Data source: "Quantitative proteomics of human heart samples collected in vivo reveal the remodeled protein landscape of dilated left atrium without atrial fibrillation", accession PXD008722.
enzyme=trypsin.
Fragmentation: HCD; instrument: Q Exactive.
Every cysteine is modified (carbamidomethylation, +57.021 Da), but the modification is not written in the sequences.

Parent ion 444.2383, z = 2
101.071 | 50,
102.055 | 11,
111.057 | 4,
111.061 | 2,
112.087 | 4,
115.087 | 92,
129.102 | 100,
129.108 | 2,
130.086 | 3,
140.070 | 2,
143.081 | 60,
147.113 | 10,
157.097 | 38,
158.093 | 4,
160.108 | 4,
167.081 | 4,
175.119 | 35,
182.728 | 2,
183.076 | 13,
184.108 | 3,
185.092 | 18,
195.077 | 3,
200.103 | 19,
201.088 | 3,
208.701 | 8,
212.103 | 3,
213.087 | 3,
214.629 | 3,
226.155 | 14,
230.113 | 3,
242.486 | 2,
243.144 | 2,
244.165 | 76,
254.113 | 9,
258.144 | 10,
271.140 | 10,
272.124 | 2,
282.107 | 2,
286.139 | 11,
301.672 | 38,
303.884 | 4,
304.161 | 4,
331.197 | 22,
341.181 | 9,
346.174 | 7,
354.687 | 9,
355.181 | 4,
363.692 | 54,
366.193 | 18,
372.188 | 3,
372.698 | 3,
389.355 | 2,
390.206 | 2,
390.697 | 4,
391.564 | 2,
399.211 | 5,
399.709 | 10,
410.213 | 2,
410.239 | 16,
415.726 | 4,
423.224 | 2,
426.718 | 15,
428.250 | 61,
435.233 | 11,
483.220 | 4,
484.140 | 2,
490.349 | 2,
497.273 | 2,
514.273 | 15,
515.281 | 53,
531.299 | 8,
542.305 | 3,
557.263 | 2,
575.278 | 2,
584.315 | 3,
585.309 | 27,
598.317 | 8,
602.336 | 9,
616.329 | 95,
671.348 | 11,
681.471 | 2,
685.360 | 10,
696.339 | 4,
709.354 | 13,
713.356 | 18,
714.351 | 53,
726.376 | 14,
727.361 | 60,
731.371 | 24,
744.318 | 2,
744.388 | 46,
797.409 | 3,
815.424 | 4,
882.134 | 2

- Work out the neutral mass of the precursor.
  Neutral mass = 2 × (m/z − 1.00728) = 886.462 Da.

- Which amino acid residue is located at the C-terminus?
  R = arginine.

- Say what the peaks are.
  y1 (175.119); y2 (304.161); y4 (531.299); y5 (602.336); y5²⁺ (301.672); y6 (731.371); y6²⁺ (366.193); y7²⁺ (415.726); b2 (157.097); b3 (286.139); b6 (584.315); b7 (713.356); y1-NH3 (158.093); y4-NH3 (514.273); y5-NH3 (585.309); y6-NH3 (714.351); a2 (129.102); a3 (258.144); a7 (685.360); p-H2O²⁺ (435.233); int. EAA-H2O (254.113); int. EAA (272.124); E immonium (102.055); R-NH3 immonium (112.087)

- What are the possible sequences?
  GVEAARER 99%

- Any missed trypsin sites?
  1 skipped, after R6.

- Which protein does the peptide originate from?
  Glucose-6-phosphate isomerase (GPI, P06744), residues 76 to 83.

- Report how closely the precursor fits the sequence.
  We calculate m/z 444.2383, so the error is 0.0 ppm.

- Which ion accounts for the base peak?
  m/z 129.102: a2, the first 2 residues (GV), charge 1+, minus CO.